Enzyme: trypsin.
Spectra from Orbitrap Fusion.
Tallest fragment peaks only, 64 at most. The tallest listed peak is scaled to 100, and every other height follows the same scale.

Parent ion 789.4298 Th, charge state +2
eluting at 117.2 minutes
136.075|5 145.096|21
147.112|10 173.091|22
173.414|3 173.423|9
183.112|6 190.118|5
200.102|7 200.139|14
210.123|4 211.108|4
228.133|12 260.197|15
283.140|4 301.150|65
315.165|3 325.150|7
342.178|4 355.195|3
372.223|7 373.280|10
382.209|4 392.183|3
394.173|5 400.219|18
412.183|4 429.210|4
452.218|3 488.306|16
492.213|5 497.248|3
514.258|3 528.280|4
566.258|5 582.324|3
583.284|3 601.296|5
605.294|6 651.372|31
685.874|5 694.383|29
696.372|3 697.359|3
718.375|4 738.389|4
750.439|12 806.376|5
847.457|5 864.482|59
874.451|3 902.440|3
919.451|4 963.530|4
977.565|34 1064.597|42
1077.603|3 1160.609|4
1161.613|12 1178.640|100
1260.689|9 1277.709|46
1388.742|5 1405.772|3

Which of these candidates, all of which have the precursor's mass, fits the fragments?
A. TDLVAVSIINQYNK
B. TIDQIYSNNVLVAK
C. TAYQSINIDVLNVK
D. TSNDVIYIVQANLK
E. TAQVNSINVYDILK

Chosen: E (TAQVNSINVYDILK). How many b and y ions does each candidate match? 1 for A, 1 for B, 3 for C, 2 for D and 17 for E.

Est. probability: 0.99
Peak assignments: 1178.64 is y10; 301.15 is b3; 864.48 is y7; 1277.71 is y11; 1064.60 is y9; 977.57 is y8; 651.37 is y5; 694.38 is y12-H2O²⁺; 173.09 is b2; 145.10 is a2; 400.22 is b4; 488.31 is y4; 260.20 is y2; 200.14 is internal QV-CO; 1161.61 is y10-NH3; 750.44 is y6; 228.13 is internal QV; 147.11 is y1; 373.28 is y3; 1260.69 is y11-NH3; 372.22 is a4; 200.10 is internal AQ; 847.46 is y7-NH3; 136.08 is imm Y; 601.30 is b6; 1388.74 is y12-NH3; 283.14 is b3-H2O; 429.21 is internal QVNS; 342.18 is internal QVN; 382.21 is b4-H2O; 514.26 is b5; 1405.77 is y12; 583.28 is b6-H2O; 315.17 is internal NSI; 392.18 is internal YDI; 696.37 is b7-H2O